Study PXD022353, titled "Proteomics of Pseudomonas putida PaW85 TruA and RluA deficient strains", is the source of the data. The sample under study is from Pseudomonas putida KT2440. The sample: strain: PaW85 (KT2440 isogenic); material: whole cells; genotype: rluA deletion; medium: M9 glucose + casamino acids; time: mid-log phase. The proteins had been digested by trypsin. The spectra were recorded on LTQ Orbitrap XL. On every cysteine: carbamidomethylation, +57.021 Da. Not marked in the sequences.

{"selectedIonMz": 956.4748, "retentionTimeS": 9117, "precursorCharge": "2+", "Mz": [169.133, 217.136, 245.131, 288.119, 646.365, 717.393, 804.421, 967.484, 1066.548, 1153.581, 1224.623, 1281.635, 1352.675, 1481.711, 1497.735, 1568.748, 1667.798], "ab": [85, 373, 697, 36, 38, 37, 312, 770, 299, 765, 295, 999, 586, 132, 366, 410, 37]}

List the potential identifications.
IMVSEAGASVYSASELAAR, 0.99

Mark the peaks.
717.393 y7 | 804.421 y8 | 967.484 y9 | 1066.548 y10 | 1153.581 y11 | 1224.623 y12 | 1281.635 y13 | 1352.675 y14 | 1481.711 y15 | 1568.748 y16 | 1667.798 y17 | 245.131 b2 | 217.136 a2 | 288.119 int. SEA

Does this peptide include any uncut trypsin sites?
It has none.

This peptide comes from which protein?
Transcriptional accessory protein (yhgF, Q88R88), residues 498 to 516.

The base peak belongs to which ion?
The signal at m/z 1281.635 is annotated y13: the last 13 residues (GASVYSASELAAR), charge 1+.